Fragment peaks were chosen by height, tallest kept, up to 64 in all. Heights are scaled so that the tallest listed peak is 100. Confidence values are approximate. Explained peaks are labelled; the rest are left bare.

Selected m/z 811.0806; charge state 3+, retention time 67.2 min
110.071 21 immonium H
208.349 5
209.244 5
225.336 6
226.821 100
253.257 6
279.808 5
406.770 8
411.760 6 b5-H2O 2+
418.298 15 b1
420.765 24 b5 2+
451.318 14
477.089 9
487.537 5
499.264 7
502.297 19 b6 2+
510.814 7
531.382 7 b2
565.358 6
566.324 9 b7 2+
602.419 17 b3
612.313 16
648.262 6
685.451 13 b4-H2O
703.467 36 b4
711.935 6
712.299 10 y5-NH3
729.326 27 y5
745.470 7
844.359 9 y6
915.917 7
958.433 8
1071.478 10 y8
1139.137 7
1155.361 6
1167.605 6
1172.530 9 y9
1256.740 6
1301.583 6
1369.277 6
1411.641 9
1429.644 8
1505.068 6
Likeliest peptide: [TMTpro]-LLATHYQQTNLDW[Trp->Kynurenin]YNSR (0.85)
PTMs: a TMTpro tag on the N-terminus and oxidation to kynurenine on W13
Theoretical neutral mass: 2430.2253 Da
Intensity explained: 44%
Order not fixed by the main ion series: N10-L11, W13-R17

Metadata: Protease for the digest: trypsin. MS/MS acquired on Orbitrap Fusion Lumos.